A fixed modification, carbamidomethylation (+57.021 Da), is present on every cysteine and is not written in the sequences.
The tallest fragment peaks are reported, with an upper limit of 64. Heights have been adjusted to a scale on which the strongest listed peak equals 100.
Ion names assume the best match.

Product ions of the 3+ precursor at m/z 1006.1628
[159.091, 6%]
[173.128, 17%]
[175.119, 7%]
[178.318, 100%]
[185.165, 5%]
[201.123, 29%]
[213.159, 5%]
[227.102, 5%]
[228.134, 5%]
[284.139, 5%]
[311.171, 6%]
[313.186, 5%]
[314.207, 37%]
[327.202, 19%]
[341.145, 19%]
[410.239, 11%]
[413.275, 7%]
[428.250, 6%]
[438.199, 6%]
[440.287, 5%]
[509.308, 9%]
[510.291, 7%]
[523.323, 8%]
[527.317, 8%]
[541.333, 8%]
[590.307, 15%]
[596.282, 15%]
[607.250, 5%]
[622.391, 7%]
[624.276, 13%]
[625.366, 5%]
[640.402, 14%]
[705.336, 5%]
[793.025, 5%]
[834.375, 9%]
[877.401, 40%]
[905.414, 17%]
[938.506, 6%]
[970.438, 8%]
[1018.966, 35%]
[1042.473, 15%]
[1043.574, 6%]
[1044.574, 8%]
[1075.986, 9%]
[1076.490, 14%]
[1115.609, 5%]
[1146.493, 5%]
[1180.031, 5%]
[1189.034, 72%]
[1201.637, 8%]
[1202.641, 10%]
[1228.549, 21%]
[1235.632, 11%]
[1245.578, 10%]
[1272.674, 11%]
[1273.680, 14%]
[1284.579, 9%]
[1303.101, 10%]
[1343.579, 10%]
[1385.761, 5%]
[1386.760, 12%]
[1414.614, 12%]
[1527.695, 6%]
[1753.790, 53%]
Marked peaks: 159.091 [W immonium], 173.128 [a2], 175.119 [y1], 185.165 [int(VL-CO)], 201.123 [b2], 213.159 [int(VL)], 227.102 [int(PE)], 228.134 [int(NL)], 284.139 [int(PW)], 314.207 [b3], 327.202 [int(LVN)], 341.145 [int(PEN)], 413.275 [b4], 438.199 [int(PENP)], 440.287 [int(LVNL)], 509.308 [b5-H2O], 510.291 [b5-NH3], 527.317 [b5], 590.307 [y5], 622.391 [b6-H2O], 624.276 [int(PENPW)], 640.402 [b6], 705.336 [y6], 834.375 [y7], 877.401 [y15++], 905.414 [y8], 970.438 [y16++], 1018.966 [y17++], 1042.473 [y9], 1075.986 [y18++], 1076.490 [y18++ isotope], 1180.031 [y20-H2O++], 1189.034 [y20++], 1228.549 [y10], 1245.578 [y21++], 1343.579 [y11], 1414.614 [y12], 1527.695 [y13], 1753.790 [y15]
Hits:
- TVLVNLPENPWPELADWHAEDCAALR: confident
Elemental formula: C135H202N36O41S
Calculated monoisotopic mass: 3015.4549 Da
Bond coverage: 19 of 25
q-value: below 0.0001
Stretches of unproven order: T1-V2, P7-E8, P12-E13, C22-L25

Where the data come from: Conditions of this sample: organism: Homo sapiens; method: Orbitrap Fusion Lumos, trypsin digest, EThcD. Enzyme: trypsin. MS/MS fragmentation: HCD.